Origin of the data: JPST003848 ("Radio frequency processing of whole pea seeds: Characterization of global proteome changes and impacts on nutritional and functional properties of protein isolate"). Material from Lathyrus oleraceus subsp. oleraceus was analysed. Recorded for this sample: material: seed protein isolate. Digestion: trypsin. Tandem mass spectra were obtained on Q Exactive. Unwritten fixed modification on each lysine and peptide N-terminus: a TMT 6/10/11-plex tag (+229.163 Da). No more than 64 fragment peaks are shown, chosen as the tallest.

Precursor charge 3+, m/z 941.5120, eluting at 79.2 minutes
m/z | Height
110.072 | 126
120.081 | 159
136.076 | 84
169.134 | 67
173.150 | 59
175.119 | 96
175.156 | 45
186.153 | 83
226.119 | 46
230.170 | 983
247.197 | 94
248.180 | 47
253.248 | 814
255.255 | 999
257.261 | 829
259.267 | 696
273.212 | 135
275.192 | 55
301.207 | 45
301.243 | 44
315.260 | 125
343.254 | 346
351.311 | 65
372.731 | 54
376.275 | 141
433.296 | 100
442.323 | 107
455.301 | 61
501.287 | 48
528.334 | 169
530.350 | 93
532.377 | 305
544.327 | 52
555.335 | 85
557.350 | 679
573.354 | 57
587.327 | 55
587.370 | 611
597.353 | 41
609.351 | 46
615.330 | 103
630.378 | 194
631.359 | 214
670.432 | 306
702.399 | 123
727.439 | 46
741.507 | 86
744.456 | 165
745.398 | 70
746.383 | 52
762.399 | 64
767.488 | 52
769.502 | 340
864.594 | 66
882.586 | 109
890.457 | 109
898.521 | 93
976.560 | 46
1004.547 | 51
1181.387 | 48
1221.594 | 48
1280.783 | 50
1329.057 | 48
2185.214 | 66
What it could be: {"AAENFQLLGEAYQVLSDPDKR": "90%"}
PTMs: only the fixed ones; Precursor mass error: +4.4 ppm; Cleavages seen: 8 of 20; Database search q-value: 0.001; Source protein: J domain-containing protein (KIW84_044909, A0A9D5ATJ2); Residues: 44-64; Residues the ladder does not order: A2-E3, L7-D17, P18-D19
Identified fragments: F immonium (120.08); Y immonium (136.08); y1 (175.12); cleaved tag (230.17); a1 (273.21); b1 (301.21); y4^2+ (372.73); b3 (501.29); y2 (532.38); b4 (615.33); y3-17 (630.38); y4 (744.46); b5 (762.40); b6 (890.46)